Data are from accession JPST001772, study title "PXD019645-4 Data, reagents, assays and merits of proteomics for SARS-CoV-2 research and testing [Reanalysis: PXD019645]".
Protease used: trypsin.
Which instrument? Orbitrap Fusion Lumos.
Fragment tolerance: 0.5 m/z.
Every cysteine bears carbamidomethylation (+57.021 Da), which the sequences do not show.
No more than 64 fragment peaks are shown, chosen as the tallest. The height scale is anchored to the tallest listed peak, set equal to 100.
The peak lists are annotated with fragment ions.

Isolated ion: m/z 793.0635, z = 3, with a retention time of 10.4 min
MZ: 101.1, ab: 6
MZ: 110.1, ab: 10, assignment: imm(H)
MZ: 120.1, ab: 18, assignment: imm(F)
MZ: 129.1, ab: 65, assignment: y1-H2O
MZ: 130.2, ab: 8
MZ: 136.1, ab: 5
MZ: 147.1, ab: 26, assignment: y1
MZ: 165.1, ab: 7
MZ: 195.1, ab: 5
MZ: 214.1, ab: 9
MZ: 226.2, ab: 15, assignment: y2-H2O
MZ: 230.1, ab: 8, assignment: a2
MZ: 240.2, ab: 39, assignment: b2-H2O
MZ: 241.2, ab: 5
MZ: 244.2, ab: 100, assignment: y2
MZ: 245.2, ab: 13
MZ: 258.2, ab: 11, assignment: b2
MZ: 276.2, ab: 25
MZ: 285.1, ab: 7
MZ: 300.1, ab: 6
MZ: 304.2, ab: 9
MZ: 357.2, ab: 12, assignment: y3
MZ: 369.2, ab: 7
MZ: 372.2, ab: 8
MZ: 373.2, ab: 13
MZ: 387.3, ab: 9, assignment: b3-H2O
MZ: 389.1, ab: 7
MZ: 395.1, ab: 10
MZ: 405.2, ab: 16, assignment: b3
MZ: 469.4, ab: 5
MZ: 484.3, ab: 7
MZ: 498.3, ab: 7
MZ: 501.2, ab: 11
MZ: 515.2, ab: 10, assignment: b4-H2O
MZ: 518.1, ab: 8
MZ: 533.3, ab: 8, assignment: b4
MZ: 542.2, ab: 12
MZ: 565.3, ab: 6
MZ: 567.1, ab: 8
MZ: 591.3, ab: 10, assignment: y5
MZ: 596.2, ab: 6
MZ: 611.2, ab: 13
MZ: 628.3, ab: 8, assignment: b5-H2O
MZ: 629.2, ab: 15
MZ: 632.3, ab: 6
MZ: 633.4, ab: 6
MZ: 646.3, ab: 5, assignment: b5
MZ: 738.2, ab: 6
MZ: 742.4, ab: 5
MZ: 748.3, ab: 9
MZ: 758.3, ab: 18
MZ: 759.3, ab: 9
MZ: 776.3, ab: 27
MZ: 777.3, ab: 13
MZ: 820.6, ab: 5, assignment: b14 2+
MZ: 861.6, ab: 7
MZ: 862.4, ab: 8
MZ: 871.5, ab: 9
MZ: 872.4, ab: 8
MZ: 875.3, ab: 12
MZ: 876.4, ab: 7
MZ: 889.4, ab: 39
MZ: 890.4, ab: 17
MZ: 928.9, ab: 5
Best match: EKFQISNNGQVPCHFSFIPK
Assignment confidence: very strong, 99%
Alternatives: none close
Mods: only the fixed ones | Precursor error: +0.1 ppm | Intensity explained: 45% | Bonds covered: 9 of 19 | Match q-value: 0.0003 | Measured neutral mass: 2376.169 Da